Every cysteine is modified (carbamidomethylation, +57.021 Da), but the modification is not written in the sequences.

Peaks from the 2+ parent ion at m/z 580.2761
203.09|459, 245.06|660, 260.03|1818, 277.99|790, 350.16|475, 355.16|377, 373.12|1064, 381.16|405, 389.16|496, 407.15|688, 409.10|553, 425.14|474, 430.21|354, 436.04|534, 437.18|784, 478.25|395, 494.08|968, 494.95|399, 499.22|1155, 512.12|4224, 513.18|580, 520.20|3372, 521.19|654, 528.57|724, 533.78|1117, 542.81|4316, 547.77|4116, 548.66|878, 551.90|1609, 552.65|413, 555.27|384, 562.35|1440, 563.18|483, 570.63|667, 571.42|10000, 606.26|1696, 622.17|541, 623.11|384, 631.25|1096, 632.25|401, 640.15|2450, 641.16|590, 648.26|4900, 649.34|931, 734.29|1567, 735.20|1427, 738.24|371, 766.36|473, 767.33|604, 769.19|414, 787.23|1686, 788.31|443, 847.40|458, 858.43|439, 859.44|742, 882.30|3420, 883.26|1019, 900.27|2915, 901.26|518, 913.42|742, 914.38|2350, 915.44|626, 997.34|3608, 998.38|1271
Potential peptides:
  MKIFQSFDSG (confidence 0.99)
Mods: none; Monoisotopic mass: 1158.5379 Da; Intensity explained: 65%; Bonds covered: 8 of 9; Stretches of unproven order: M1-K2
Annotation: prec-H2O++ 571.42 | b_5 648.26 | b_9++ 542.81 | y_5 512.12 | b_8 997.34 | b_7 882.30 | b_4 520.20 | y_8 900.27 | y_6 640.15 | b_2 260.03 | y_7 787.23 | b_8 iso1 998.38 | b_8++ 499.22 | b_5-NH3 631.25 | b_3 373.12 | y_5-H2O 494.08 | b_5 iso1 649.34 | y_3 277.99 | y_4-H2O 407.15 | b_4 iso1 521.19 | y_6 iso1 641.16 | y_5 iso1 513.18 | y_6-H2O 622.17 | y_8 iso1 901.26 | y_4 425.14 | y_7 iso1 788.31 | y_7-H2O 769.19 | b_5-NH3 iso1 632.25 | y_5-H2O iso1 494.95 | b_3-H2O 355.16

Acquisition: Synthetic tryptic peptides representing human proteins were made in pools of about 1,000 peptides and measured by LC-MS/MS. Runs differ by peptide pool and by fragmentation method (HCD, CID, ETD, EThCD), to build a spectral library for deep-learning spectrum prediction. Sample conditions: run type: standard; material: synthetic tryptic peptide pool. The spectra come from Orbitrap Fusion ETD, and fragmentation was by CID. The fragment scans are low resolution (about ±0.5 m/z). The peptides are synthetic standards.